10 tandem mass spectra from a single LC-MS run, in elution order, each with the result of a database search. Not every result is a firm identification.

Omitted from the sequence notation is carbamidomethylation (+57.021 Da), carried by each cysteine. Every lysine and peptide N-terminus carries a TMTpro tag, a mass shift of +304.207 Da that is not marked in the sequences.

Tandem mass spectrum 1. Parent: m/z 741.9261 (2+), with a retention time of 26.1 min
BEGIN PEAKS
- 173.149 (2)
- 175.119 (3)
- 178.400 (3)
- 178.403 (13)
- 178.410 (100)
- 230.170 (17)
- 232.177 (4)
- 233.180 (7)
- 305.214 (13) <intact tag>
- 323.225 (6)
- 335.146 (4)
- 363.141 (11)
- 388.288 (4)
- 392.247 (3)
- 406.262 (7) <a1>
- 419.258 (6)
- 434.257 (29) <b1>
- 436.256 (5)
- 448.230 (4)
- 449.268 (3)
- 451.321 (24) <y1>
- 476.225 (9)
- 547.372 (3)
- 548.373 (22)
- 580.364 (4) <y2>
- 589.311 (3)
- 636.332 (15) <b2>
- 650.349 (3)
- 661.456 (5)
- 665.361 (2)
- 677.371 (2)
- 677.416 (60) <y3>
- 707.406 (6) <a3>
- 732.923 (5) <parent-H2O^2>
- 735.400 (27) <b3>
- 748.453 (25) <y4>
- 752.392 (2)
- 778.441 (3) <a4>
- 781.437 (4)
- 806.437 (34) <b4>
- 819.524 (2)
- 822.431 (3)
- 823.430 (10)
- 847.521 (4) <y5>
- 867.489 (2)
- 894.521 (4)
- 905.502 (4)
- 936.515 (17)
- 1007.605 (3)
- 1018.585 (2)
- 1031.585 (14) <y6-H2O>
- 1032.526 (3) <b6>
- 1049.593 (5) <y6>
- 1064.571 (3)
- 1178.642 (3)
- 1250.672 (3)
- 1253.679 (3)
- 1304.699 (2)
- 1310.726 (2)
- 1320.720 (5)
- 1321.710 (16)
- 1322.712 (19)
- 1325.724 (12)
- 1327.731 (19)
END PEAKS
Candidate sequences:
- EW[Oxidation]VAPEK (high)
Species: Homo sapiens

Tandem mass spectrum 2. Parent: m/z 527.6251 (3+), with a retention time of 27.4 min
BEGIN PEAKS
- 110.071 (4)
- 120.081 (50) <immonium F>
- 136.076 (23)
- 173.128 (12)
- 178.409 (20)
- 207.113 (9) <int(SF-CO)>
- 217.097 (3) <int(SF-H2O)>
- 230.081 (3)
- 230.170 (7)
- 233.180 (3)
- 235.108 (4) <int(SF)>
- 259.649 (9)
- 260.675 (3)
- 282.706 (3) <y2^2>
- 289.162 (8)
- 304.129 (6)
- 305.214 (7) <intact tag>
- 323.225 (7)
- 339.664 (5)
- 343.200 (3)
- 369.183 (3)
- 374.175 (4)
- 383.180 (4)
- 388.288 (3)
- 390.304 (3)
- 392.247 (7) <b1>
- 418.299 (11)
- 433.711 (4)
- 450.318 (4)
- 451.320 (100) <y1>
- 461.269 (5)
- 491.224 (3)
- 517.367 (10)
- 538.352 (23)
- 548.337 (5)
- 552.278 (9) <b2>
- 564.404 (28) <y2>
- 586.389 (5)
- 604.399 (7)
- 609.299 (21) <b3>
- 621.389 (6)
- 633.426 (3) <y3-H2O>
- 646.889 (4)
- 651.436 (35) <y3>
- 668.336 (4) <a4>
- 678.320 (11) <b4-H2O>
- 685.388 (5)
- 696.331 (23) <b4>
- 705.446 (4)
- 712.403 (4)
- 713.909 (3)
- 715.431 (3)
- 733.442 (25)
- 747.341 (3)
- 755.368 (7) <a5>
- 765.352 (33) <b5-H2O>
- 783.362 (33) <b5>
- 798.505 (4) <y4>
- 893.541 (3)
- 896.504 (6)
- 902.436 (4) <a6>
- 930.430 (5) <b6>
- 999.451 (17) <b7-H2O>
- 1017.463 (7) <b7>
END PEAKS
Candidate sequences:
- SCGSSFSIK (very high)
Species: Homo sapiens

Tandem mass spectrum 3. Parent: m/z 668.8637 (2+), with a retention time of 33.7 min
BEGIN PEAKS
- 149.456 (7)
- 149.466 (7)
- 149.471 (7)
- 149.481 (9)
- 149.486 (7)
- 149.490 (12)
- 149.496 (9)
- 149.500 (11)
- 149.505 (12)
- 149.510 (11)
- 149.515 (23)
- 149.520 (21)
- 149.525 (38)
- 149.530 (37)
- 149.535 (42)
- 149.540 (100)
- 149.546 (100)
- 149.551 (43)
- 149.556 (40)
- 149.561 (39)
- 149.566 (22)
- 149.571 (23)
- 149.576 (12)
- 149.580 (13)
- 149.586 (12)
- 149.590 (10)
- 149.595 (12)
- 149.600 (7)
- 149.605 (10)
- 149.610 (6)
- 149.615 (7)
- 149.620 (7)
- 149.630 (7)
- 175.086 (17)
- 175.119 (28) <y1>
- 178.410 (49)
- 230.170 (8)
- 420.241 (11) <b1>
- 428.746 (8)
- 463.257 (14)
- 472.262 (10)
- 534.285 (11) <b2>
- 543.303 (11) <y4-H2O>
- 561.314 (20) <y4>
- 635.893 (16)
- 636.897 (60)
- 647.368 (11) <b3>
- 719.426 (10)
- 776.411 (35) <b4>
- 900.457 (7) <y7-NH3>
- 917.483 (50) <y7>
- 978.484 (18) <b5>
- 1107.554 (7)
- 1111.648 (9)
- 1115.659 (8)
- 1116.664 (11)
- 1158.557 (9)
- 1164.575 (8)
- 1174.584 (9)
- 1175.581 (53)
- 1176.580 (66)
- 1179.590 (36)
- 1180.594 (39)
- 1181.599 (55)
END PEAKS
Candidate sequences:
- DNLEW[Oxidation]LAR (low)

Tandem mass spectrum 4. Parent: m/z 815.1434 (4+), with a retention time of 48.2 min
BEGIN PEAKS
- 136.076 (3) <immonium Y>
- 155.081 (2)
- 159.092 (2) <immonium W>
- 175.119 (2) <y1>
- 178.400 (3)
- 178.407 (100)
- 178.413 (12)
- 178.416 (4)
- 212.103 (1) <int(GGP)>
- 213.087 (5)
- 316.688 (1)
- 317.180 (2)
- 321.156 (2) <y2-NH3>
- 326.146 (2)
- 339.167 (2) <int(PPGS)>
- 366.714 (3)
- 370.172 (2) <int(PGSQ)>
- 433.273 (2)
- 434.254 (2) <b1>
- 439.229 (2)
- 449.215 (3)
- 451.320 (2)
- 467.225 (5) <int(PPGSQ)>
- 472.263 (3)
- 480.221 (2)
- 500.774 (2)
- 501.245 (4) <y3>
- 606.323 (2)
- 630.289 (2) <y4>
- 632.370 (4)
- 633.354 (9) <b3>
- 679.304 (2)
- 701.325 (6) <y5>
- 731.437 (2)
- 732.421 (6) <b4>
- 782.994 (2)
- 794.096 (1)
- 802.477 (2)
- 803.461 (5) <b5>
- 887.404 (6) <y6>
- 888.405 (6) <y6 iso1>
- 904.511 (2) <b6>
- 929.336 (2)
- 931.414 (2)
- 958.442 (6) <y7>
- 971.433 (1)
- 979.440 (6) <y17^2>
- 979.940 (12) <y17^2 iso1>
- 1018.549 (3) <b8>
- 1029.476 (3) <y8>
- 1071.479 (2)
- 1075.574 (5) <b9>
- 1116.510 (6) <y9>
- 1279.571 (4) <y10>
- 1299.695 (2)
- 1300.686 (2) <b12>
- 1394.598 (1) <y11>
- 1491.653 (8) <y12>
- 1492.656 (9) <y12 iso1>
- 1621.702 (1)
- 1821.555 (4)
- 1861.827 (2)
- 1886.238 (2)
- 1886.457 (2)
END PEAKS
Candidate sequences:
- Q[Deamidated]AQVATGGGPGAPPGSQPDYSAAWAEYYR (moderate)
- QAQ[Deamidated]VATGGGPGAPPGSQPDYSAAWAEYYR (very low)
Species: Homo sapiens

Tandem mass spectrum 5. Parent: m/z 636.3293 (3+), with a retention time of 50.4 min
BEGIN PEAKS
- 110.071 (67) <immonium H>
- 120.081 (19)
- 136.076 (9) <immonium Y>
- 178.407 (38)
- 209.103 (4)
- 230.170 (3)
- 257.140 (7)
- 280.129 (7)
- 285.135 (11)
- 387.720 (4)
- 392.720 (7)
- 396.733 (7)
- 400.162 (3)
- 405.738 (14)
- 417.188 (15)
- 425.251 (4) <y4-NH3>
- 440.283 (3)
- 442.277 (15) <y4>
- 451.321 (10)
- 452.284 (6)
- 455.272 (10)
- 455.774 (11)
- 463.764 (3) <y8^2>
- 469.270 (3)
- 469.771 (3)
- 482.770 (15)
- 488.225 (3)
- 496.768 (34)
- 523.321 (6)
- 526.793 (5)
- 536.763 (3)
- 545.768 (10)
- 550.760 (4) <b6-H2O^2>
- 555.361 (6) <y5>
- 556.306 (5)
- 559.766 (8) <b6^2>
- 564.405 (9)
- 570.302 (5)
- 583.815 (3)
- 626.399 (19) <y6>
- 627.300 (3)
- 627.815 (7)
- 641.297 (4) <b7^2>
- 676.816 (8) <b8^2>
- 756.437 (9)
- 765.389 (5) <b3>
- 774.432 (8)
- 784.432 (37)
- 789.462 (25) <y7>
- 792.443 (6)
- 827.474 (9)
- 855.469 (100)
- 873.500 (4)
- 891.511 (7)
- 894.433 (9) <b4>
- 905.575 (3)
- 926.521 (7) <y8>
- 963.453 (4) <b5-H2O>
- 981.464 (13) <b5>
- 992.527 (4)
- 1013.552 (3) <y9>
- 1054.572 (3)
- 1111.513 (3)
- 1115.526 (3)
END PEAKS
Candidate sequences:
- Q[Ammonia-loss]WYESHYALPLGR (moderate)

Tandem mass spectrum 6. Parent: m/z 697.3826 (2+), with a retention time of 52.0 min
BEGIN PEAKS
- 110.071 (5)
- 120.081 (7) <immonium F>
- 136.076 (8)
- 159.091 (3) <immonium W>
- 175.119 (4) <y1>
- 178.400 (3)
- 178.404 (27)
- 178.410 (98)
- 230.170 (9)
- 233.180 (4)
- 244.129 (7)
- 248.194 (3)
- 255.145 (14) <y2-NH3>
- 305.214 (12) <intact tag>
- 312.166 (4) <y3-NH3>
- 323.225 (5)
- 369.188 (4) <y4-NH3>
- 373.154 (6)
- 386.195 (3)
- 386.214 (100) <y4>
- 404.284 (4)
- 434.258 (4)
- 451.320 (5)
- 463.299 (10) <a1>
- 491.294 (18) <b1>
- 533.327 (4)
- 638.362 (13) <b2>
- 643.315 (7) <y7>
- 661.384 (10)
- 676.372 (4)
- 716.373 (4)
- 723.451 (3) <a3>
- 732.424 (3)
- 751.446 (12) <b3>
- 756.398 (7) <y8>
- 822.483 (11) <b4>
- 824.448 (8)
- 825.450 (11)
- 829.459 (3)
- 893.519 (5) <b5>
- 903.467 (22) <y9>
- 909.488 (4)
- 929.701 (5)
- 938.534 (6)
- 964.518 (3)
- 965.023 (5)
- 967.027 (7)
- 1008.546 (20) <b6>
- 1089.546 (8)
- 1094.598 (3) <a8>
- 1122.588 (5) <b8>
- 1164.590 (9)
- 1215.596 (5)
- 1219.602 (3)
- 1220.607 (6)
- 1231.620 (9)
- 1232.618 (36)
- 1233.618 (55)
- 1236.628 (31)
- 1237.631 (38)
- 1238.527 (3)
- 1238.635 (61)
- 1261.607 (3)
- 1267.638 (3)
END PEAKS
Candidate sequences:
- WFIAADGGPR (very high)
Species: Homo sapiens

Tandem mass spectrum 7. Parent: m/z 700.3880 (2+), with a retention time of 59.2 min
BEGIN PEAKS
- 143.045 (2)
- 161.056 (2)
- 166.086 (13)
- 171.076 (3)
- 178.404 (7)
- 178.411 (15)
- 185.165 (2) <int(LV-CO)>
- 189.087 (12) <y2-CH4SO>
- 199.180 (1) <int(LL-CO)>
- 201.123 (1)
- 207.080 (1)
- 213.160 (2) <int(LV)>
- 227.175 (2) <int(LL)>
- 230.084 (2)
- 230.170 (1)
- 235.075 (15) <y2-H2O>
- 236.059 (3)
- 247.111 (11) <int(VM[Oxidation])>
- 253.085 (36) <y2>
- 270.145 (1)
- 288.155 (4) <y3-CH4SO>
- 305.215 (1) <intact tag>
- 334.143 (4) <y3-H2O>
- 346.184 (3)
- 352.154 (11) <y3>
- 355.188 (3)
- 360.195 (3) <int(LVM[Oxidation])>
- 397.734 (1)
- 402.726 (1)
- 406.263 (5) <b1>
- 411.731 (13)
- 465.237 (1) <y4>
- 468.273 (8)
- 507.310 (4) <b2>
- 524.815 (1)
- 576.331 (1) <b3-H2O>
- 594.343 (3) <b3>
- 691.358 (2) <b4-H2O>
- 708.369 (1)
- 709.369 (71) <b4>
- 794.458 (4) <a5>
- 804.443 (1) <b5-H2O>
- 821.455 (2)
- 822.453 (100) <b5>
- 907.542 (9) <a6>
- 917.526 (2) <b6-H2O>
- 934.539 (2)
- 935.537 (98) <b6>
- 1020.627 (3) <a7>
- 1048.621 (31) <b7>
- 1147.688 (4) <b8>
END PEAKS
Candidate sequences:
- TTSDLLLVM[Oxidation]S (very high)
Species: Homo sapiens

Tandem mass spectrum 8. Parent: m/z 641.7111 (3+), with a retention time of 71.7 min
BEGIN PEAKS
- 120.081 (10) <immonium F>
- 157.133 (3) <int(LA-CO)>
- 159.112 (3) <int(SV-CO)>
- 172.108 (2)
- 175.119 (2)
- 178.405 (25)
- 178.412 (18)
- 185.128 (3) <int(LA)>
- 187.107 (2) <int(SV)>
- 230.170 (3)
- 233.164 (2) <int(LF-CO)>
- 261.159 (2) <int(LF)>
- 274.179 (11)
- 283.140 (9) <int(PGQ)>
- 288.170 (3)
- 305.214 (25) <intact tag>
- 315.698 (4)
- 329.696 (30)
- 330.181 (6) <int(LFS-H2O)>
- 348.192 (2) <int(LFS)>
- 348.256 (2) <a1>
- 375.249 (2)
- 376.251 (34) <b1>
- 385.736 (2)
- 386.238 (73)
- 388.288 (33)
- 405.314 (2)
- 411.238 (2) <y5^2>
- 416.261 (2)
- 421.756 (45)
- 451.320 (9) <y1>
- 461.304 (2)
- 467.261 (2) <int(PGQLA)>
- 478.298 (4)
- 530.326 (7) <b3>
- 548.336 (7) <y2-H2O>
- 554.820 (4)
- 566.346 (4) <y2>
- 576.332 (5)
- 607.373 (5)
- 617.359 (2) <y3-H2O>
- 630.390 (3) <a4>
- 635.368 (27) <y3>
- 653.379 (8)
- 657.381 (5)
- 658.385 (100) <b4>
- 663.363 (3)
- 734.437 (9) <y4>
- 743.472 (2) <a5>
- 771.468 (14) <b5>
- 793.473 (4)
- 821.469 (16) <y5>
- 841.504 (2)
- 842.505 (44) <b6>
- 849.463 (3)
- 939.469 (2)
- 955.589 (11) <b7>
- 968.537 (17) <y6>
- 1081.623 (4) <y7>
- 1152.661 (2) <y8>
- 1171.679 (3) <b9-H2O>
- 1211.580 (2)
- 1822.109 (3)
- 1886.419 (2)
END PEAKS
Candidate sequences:
- APGQLALFSVS[Dehydrated]DK (low)
- APGQLALFSVSD[Dehydrated]K (low)
Species: Homo sapiens

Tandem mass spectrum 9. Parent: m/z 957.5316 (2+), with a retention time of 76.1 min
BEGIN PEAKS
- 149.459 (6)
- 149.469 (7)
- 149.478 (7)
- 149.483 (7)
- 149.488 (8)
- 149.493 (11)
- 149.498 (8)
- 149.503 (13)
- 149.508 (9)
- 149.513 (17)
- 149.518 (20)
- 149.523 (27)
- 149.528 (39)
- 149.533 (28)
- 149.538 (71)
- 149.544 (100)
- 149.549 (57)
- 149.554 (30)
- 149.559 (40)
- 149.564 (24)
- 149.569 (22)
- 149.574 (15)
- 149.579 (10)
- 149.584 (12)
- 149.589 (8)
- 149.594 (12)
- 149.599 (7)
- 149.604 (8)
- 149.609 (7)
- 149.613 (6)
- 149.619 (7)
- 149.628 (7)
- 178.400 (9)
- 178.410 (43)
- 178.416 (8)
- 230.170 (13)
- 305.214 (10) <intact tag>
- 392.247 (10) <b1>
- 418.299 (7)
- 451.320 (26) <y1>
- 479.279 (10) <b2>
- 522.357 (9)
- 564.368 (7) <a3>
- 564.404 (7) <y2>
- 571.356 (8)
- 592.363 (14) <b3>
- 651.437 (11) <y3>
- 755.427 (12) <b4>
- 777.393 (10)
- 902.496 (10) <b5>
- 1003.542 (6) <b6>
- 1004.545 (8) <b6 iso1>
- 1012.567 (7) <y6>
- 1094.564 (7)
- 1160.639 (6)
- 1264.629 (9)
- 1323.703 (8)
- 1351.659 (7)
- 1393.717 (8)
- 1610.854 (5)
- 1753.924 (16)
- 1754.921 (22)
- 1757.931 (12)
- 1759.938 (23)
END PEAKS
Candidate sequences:
- SSIYFTMESLK (high)
Species: Homo sapiens

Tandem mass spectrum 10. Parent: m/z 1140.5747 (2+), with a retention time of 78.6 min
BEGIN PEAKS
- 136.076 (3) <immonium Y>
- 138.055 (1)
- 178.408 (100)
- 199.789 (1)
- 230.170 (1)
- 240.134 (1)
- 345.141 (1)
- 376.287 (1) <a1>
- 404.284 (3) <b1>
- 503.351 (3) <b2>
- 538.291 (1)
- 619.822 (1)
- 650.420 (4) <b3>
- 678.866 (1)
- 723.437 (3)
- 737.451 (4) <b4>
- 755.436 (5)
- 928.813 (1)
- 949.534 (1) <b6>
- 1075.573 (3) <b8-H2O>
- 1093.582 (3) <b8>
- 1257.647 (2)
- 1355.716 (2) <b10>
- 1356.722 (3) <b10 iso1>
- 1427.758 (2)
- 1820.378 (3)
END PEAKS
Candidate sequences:
- VVFSPDGSYVAAGSAEGSLY (high)
Species: Homo sapiens

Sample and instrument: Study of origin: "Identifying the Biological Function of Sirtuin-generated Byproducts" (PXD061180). The biological material was derived from Homo sapiens. Peptides were generated by digestion with trypsin. Setup: Orbitrap Fusion Lumos, HCD.